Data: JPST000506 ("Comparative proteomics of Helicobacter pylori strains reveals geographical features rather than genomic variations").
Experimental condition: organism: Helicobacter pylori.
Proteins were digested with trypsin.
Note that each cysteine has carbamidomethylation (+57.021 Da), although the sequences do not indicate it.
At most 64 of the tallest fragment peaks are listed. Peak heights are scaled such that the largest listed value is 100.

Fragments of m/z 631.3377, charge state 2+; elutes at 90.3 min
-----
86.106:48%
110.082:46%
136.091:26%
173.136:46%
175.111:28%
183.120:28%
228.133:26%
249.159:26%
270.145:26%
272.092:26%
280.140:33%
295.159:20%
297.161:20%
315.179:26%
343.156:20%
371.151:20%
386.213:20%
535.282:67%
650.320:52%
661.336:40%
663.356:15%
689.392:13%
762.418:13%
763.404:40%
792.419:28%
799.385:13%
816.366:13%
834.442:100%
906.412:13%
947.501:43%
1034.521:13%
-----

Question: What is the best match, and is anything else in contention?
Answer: LNSIAIDSSVSR
Estimated probability: 99%
Runners-up: none

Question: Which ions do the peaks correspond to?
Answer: b(2)+ 228.13 | b(3)-H2O+ 297.16 | y(5)+ 535.28 | y(6)+ 650.32 | y(7)+ 763.40 | y(8)+ 834.44 | y(9)+ 947.50

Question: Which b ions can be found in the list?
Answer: b2.

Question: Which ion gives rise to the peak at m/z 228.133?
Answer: The identity of the m/z 228.133 peak is b(2)+: the first 2 residues (LN), charge 1+.